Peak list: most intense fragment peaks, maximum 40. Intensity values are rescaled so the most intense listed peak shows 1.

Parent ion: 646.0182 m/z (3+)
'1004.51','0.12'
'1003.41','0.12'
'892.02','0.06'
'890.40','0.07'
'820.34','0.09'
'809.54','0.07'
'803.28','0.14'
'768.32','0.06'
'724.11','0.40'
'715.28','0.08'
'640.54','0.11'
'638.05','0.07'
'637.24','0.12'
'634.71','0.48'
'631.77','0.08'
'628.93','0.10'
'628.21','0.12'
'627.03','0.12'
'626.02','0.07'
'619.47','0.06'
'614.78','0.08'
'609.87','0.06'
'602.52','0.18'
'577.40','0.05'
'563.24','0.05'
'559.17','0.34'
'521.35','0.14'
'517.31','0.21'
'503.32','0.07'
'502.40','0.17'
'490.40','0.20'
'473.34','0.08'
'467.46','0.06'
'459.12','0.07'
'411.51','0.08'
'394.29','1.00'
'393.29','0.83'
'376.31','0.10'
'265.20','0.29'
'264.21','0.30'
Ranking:
  [TMT6plex]-IGYPDDIISNENK[TMT6plex] | 90%
  [TMT6plex]-MEEISLANLDTNK[TMT6plex] | 5%
More than one peptide fits the precursor and some of the fragments.
Chemical formula: C80[13C]8H140N18[15N]2O28
Theoretical neutral mass: 1935.0355 Da
Intensity explained: 30%
Stretches of unproven order: I1-Y3, P4-D6
Explained peaks for the leading candidate:
m/z 376.31: y1
m/z 490.40: y2
m/z 619.47: y3
m/z 820.34: y5
m/z 467.46: y6 2+
m/z 563.24: b3
m/z 890.40: b6
m/z 1003.41: b7
m/z 502.40: b7 2+
m/z 559.17: b8 2+
m/z 602.52: b9 2+
m/z 724.11: b11 2+
m/z 473.34: y2-NH3
m/z 803.28: y5-NH3

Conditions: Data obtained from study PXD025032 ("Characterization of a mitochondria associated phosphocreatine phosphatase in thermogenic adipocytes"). The sample under study is from Mus musculus. Enzymatic digestion was performed using trypsin. Fragmentation was carried out by CID, with Orbitrap Fusion Lumos as the instrument. Fragment tolerance: 0.5 m/z.